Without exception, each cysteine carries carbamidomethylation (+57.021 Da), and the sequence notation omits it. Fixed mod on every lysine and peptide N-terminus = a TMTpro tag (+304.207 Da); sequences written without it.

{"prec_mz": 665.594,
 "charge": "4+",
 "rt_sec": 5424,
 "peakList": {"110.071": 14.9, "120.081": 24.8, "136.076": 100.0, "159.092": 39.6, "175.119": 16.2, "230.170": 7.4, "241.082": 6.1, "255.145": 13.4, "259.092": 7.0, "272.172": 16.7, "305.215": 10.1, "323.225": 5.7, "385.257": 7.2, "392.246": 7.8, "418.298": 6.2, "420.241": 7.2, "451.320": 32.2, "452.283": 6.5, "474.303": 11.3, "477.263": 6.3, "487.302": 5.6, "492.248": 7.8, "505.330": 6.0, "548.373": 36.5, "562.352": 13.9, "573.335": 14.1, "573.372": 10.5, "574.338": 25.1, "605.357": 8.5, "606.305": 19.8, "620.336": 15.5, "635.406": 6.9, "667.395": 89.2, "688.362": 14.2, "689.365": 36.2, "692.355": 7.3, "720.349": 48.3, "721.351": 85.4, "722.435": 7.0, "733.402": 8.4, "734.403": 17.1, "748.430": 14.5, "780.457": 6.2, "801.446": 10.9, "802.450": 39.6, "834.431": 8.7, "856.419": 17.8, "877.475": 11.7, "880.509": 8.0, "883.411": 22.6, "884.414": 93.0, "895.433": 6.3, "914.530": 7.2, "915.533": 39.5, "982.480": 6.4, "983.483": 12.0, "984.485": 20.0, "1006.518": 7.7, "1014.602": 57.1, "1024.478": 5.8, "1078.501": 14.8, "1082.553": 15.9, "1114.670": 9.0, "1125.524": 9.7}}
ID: SVNESLNNLFITEEDYQALR (prob. 90%)
Modifications: only the fixed ones
Elemental formula: C110[13C]7H184N28[15N]2O40
Share of listed intensity explained: 15%
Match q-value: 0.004
Assigned peaks: 120.08 [F immonium]; 136.08 [Y immonium]; 175.12 [y1]; 305.22 [cleaved tag]; 392.25 [b1]; 487.30 [y4]; 605.36 [b3]; 734.40 [b4]
Another precursor seems to contribute: DGENYVVLLDSTLPR, charge 3, m/z 665.70; its peaks: 272.17 [y2]; 385.26 [y3]; 477.26 [b2]; 573.34 [y5]; 606.31 [b3]; 688.36 [y6]; 720.35 [b4]; 801.45 [y7]; 883.41 [b5]; 914.53 [y8]; 982.48 [b6]

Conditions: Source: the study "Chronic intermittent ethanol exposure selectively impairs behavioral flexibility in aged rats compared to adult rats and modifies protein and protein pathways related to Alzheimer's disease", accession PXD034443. The specimen is from Rattus norvegicus. The peptides result from digestion with trypsin. Data acquired on Q Exactive HF.